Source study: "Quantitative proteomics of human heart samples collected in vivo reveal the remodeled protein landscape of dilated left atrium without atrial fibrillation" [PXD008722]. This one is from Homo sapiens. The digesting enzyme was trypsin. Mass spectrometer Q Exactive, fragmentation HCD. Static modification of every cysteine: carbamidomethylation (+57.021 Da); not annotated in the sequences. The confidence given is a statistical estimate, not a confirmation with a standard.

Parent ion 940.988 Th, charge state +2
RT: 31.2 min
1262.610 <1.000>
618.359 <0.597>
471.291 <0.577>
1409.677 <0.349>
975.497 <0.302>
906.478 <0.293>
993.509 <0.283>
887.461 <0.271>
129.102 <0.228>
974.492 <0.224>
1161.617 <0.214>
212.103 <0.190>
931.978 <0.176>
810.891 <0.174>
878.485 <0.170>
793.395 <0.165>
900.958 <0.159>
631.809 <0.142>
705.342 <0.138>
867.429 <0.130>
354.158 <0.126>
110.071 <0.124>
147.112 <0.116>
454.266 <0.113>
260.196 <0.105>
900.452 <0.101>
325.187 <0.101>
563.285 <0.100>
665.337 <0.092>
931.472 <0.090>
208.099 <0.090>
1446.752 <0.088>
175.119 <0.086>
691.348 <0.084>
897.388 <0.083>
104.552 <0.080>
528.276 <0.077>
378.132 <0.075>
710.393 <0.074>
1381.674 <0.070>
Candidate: IEREHQISPGDFPNLK selected as M+1, 0.90
Molecular formula: C83H130N24O26; Calculated mass: 1878.9588 Da; Intensity explained: 82%; Bond coverage: 9 of 15; Stretches of unproven order: I1-E4, P9-D11, P13-N14
Explained peaks:
1262.610 <1.000> b11
618.359 <0.597> y5
471.291 <0.577> y4
1409.677 <0.349> b12
975.497 <0.302> b8-H2O
906.478 <0.293> b7
993.509 <0.283> b8
887.461 <0.271> y8
129.102 <0.228> y1-H2O
974.492 <0.224> y9
1161.617 <0.214> unknown
212.103 <0.190> int(PN)
931.978 <0.176> precursor-NH3^2
810.891 <0.174> b14^2
878.485 <0.170> a7
793.395 <0.165> b6
900.958 <0.159> unknown
631.809 <0.142> b11^2
705.342 <0.138> b12^2
867.429 <0.130> b15^2
354.158 <0.126> unknown
110.071 <0.124> imm. H
147.112 <0.116> y1
454.266 <0.113> y4-NH3
260.196 <0.105> y2
900.452 <0.101> unknown
325.187 <0.101> int(PNL)
563.285 <0.100> unknown
665.337 <0.092> b5
931.472 <0.090> precursor-H2O^2
208.099 <0.090> unknown
1446.752 <0.088> unknown
175.119 <0.086> unknown
691.348 <0.084> unknown
897.388 <0.083> unknown
104.552 <0.080> unknown
528.276 <0.077> b4
378.132 <0.075> unknown
710.393 <0.074> unknown
1381.674 <0.070> a12